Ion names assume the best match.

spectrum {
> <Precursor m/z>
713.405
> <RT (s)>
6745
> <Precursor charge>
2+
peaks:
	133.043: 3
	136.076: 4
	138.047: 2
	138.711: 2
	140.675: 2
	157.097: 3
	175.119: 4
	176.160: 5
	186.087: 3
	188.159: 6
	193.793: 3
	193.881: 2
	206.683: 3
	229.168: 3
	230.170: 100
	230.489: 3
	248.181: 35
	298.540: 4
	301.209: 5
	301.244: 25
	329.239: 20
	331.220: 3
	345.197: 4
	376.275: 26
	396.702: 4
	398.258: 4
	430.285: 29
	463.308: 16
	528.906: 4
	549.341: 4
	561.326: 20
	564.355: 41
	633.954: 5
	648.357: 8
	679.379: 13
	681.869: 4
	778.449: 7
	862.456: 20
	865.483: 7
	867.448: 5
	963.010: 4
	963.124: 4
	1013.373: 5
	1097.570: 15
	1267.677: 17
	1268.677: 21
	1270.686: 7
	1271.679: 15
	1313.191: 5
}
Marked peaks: 376.275 is y1 | 463.308 is y2 | 564.355 is y3 | 679.379 is y4 | 778.449 is y5 | 865.483 is y6 | 1097.570 is y8 | 329.239 is b1 | 430.285 is b2 | 561.326 is b3 | 648.357 is b4 | 862.456 is b6 | 301.244 is a1 | 230.170 is intact tag
Peptide call: [TMT6plex]-VTMSVDTSK[TMT6plex] - 99%
Modifications: a TMT 6/10/11-plex tag on the N-terminus and a TMT 6/10/11-plex tag on K9
Theoretical neutral mass: 1424.7951 Da
Intensity explained: 63%
Cleavages seen: 8 of 8
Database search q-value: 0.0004
From protein: Immunoglobulin heavy variable 4-28 (IGHV4-28, A0A0C4DH34)
Protein positions: 87-95
Taxon: Homo sapiens
Neutral mass: 1424.795 Da
Order taken from the database: none

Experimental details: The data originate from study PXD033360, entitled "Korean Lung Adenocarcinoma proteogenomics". Sample from Homo sapiens. The sample: material: lung tissue; clinical group: never-smoker lung adenocarcinoma without EGFR or ALK alteration; extract: tryptic peptides, high-pH reversed-phase fraction, global proteome; fraction: 6. Enzyme used for proteolysis: trypsin. Instrument: Q Exactive; fragmentation: HCD.